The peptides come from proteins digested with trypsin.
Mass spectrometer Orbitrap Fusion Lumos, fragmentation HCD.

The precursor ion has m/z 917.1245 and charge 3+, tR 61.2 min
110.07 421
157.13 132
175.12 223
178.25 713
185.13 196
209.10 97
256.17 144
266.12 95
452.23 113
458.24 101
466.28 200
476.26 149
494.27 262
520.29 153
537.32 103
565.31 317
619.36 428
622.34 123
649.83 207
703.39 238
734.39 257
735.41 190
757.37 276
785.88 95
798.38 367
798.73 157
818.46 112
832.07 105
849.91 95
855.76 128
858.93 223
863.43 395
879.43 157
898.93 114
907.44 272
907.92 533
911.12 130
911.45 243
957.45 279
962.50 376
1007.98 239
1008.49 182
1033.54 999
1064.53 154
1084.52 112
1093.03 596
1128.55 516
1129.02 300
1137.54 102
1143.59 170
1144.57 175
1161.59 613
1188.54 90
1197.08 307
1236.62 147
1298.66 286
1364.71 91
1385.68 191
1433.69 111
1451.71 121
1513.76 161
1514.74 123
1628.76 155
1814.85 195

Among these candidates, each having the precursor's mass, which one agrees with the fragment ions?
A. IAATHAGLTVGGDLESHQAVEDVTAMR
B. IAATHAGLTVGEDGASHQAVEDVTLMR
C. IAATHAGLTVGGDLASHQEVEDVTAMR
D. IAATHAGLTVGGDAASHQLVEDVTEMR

B = IAATHAGLTVGEDGASHQAVEDVTLMR. Matched fragment ions of the b and y series: 16 for A, 34 for B, 16 for C and 17 for D.

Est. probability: 99%
Fragment ions: 110.07 is immonium H, 157.13 is a_2, 175.12 is y_1, 185.13 is b_2, 209.10 is HA internal, 256.17 is b_3, 266.12 is HQ internal, 466.28 is a_5, 476.26 is b_5-H2O, 494.27 is b_5, 520.29 is y_4, 537.32 is a_6, 565.31 is b_6, 619.36 is y_5, 622.34 is b_7, 649.83 is y_11++, 734.39 is y_6, 735.41 is b_8, 757.37 is y_14++, 785.88 is b_17-H2O++, 818.46 is b_9-H2O, 832.07 is y_24+++, 849.91 is b_18-H2O++, 858.93 is b_18++, 863.43 is y_7, 879.43 is y_16++, 898.93 is y_17-H2O++, 907.92 is y_17++, 911.12 is p-H2O+++, 911.45 is p-NH3+++, 957.45 is y_18++, 962.50 is y_8, 1007.98 is y_19++, 1008.49 is b_21++, 1033.54 is y_9, 1064.53 is y_20++, 1084.52 is y_21-NH3++, 1093.03 is y_21++, 1128.55 is y_22++, 1143.59 is y_10-H2O, 1144.57 is y_10-NH3, 1161.59 is y_10, 1188.54 is y_23-NH3++, 1197.08 is y_23++, 1236.62 is b_13, 1298.66 is y_11, 1364.71 is b_15, 1385.68 is y_12, 1433.69 is b_16-H2O, 1451.71 is b_16, 1513.76 is y_14, 1628.76 is y_15, 1814.85 is y_17